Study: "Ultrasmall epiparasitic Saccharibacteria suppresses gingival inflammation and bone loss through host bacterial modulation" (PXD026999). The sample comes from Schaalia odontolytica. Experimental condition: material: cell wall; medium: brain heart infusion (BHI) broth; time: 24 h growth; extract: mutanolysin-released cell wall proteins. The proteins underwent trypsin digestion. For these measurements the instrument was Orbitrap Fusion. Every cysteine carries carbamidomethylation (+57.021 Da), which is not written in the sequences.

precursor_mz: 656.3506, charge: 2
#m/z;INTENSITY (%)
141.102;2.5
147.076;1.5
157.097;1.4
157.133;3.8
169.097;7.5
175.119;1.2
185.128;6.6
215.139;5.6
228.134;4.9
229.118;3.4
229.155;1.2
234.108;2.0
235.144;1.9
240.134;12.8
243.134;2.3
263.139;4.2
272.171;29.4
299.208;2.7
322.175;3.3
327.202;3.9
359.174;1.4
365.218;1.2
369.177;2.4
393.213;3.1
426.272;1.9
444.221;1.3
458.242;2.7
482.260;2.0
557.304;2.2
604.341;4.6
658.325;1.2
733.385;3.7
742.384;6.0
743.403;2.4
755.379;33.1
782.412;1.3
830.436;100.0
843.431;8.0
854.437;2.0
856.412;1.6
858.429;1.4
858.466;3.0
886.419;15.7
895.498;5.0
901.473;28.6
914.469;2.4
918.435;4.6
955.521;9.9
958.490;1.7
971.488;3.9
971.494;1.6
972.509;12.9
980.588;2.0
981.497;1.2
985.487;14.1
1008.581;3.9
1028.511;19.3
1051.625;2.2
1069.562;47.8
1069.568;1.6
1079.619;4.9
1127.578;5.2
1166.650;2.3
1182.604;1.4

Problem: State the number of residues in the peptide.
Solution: The peptide is 14 residues long.

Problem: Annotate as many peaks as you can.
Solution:
m/z 175.119: y1
m/z 272.171: y2
m/z 444.221: y4
m/z 557.304: y5
m/z 742.384: y7
m/z 843.431: y8
m/z 914.469: y9
m/z 971.488: y10
m/z 1028.511: y11
m/z 1127.578: y12
m/z 185.128: b2
m/z 157.133: a2

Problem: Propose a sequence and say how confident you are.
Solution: ALVGGATGQIGDPR
Confidence: high

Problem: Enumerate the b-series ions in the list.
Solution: b2.

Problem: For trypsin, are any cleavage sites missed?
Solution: Count: 0.